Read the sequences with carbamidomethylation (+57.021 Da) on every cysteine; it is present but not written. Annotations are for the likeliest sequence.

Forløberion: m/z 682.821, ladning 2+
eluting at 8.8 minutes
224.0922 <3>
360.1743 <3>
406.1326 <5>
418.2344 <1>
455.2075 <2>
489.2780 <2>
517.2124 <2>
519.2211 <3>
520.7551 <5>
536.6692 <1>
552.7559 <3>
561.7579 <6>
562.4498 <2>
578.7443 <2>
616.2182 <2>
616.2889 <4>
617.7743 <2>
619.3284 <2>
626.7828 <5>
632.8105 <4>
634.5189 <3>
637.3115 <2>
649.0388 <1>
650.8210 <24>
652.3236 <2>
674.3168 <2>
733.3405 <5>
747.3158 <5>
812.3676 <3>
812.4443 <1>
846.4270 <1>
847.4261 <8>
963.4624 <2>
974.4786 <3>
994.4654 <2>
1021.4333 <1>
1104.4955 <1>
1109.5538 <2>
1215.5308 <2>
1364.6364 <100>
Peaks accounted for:
y3: 418.2344
y4: 489.2780
y6: 733.3405
y7: 846.4270
y9^2: 561.7579
b4: 519.2211
b6: 747.3158
y9-H2O: 1104.4955
y9-H2O^2: 552.7559
y10-NH3^2: 617.7743
b4-CH4SO: 455.2075
b7-CH4SO: 812.3676
precursor-CH4SO^2: 650.8210
precursor-NH3^2: 674.3168
precursor: 1364.6364
Match: LEEM(+15.99)LDEAKDR (prob. 90%)
Formula: C55H93N15O23S; Bonds covered: 6 of 10; Source protein: Uncharacterized protein (Amuc_0513, B2UNY1); Location: 276-286; Protein's organism: Akkermansia muciniphila; Observed mass: 1363.627 Da

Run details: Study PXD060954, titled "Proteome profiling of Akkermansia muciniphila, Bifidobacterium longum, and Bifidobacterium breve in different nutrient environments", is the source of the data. Species sampled: Akkermansia muciniphila ATCC BAA-835. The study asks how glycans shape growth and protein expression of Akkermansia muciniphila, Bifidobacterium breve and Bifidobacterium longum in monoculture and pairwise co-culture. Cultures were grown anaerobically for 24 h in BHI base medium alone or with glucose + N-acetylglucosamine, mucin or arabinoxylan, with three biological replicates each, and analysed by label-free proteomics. Conditions of this sample: strain: ATCC BAA-835; treatment: monoculture; medium: BHI base medium; material: cell pellet; time: 24 h. Proteolysis was carried out with trypsin. The instrument used was timsTOF Pro.